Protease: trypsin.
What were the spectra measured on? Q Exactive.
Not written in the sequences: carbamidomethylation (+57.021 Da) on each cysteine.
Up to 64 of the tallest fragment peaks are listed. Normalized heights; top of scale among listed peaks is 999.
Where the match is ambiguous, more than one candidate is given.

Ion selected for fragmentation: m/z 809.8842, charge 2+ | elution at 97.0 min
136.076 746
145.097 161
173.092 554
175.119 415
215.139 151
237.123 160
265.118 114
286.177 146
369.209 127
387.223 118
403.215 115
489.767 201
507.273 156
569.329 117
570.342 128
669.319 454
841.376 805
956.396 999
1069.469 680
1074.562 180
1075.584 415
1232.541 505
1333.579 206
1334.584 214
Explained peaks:
- y1 +R, 175.119
- y7, 841.376
- y8 +D, 956.396
- y9 +I, 1069.469
- y10 +Y, 1232.541
- y11 +T, 1333.579
- b2 +TA, 173.092
- b3 +I, 286.177
- b4 +T, 387.223
- b4-H2O, 369.209
- a2, 145.097
- internal IT, 215.139
- internal TY-CO, 237.123
- internal TY, 265.118
- imm. Y, 136.076
- y11 13C, 1334.584
What it could be:
1. TAITYIDGNGDWHR (0.95)
Modifications: none
Formula: C71H103N21O23
Theoretical neutral mass: 1617.7536 Da
Intensity explained: 78%
Precursor neutral mass: 1617.754 Da
Order taken from the database: T1-A2, G8-H13